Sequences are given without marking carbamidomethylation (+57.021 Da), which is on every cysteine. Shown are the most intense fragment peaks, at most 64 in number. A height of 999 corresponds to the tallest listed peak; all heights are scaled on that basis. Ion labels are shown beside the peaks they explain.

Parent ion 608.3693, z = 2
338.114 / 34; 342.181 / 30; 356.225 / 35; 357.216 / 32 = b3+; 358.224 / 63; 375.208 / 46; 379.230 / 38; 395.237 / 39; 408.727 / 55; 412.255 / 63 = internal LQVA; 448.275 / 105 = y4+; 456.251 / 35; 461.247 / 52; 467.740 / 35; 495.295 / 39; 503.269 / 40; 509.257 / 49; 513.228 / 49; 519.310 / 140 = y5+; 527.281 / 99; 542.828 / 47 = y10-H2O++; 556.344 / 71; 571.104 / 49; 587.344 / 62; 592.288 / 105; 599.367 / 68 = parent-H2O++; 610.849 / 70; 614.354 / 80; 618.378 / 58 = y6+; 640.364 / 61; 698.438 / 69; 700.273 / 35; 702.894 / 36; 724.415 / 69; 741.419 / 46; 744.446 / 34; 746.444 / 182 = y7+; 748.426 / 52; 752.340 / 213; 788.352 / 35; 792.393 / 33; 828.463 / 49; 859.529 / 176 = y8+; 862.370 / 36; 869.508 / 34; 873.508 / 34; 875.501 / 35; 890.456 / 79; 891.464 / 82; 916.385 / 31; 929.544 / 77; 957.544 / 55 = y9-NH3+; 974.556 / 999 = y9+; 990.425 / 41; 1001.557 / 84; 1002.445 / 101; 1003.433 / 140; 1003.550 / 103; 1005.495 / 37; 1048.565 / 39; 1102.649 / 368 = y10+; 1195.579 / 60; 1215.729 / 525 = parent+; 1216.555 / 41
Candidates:
#1 IKN[+0.9840]LQVALTSK (99%)
Molecular formula: C54H98N14O17
Theoretical neutral mass: 1214.7234 Da
Error: +0.5 ppm
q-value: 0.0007
Protein: Collagen alpha-3(VI) chain (COL6A3, P12111)
Protein positions: 2473-2483
Organism: Homo sapiens
Order not fixed by the main ion series: L8-K11

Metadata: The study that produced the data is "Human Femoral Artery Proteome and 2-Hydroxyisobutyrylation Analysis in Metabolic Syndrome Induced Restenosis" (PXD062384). The sample comes from Homo sapiens. For digestion, trypsin was used. Run on timsTOF Pro. The peak lists were processed by MaxQuant, which moves fragments of known charge to their 1+ m/z.